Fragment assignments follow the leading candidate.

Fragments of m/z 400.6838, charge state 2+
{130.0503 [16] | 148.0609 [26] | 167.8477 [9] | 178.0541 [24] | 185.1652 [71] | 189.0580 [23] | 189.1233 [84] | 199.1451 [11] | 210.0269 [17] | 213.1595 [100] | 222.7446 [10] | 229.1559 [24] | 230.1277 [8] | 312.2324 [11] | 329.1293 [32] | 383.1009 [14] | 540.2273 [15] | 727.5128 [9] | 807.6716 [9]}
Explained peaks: 148.0609 y1, 329.1293 b3, 540.2273 b5, 130.0503 y1-H2O
Interpretation: C[Carbamidomethyl]PAPNLE, probability 0.95
Modified residues: carbamidomethylation on C1 | Molecular formula: C33H53N9O12S | Calculated monoisotopic mass: 799.3534 Da | Intensity explained: 17% | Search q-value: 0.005 | Order not shown by the fragments: C1-A3, P4-N5

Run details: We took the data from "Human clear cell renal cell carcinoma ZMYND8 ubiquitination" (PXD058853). The biological material was derived from Homo sapiens. The study asks how the ubiquitin ligase adaptor SPOP modifies ZMYND8 in clear cell renal cell carcinoma and drives mTOR inhibitor resistance. For this dataset, tagged ZMYND8 was co-expressed with ubiquitin and SPOP in 293T cells and immunopurified (anti-HA or anti-Flag) to map ubiquitination sites. Conditions of this sample: strain: HEK293T; material: cell lysate immunoprecipitate; genotype: overexpression of tagged ZMYND8, ubiquitin and SPOP. Protease used: trypsin. These spectra were measured on LTQ Orbitrap Elite. Multiply charged fragments may be listed at their singly charged m/z, since the data were charge-deconvoluted.